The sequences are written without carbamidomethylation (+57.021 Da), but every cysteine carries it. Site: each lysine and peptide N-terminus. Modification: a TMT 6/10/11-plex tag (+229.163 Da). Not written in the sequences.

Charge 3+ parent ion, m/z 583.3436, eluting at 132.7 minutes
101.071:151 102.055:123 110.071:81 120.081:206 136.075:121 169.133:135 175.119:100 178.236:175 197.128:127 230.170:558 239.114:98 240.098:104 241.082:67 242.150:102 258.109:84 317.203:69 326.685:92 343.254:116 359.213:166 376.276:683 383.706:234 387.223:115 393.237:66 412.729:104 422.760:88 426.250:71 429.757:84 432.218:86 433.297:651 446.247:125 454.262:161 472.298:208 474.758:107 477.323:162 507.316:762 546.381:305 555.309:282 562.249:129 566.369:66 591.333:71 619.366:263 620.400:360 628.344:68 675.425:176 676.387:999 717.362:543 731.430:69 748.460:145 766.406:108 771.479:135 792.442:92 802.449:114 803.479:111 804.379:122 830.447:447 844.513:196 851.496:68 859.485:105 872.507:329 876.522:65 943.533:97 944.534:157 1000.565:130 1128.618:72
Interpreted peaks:
- Q immonium, 101.071
- E immonium, 102.055
- F immonium, 120.081
- cleaved tag, 230.170
- b1, 359.213
- y1, 376.276
- y9+++, 426.250
- b2, 472.298
- y2, 507.316
- b3, 619.366
- y3, 620.400
- b4, 676.387
- y4-NH3, 731.430
- y4, 748.460
- a6, 844.513
- y5-NH3, 859.485
- b6, 872.507
- y5, 876.522
- b7, 1000.565
- b8, 1128.618
Interpretation: EIFGPVQQIMK (firm)
Modifications: only the fixed ones
Elemental formula: C75[13C]8H136N16[15N]2O20S
Calculated mass: 1747.0108 Da
Intensity explained: 46%
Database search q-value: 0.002
Observed mass: 1747.009 Da
Order not fixed by the main ion series: P5-V6

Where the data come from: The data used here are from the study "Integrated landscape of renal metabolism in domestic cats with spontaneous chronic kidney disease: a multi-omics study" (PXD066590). In terms of species, the sample is from Felis catus. Protease for the digest: trypsin. The experiment used Orbitrap Fusion Lumos as its mass spectrometer.